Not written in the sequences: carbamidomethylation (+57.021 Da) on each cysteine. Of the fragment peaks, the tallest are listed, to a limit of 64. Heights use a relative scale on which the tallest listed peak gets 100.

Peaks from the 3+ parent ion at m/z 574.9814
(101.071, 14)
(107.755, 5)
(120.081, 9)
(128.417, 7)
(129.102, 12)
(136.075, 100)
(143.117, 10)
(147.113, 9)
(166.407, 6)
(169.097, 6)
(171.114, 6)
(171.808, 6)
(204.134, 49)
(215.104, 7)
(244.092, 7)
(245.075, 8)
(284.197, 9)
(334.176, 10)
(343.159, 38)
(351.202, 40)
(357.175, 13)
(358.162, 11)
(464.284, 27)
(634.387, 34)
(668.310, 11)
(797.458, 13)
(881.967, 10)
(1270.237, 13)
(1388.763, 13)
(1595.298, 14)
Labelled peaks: y1 147.113; y2 204.134; y3 351.202; y4 464.284; y6 634.387; y7 797.458; b2 215.104; b3 343.159; y1-H2O 129.102; y3-NH3 334.176; internal GI-CO 143.117; internal GI 171.114; internal DQ 244.092; internal DE 245.075; internal GIL 284.197; internal DQL 357.175; internal IDE 358.162; Q immonium 101.071; F immonium 120.081; Y immonium 136.075
Possible identities:
  VDQLIDELYGILFGK, 0.99
PTMs: none | Share of listed intensity explained: 82% | Cleavages seen: 8 of 14

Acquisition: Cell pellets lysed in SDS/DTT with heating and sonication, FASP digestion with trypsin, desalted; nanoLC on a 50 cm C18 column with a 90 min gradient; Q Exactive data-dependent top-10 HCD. The proteins had been digested by trypsin. Data were collected on Q Exactive.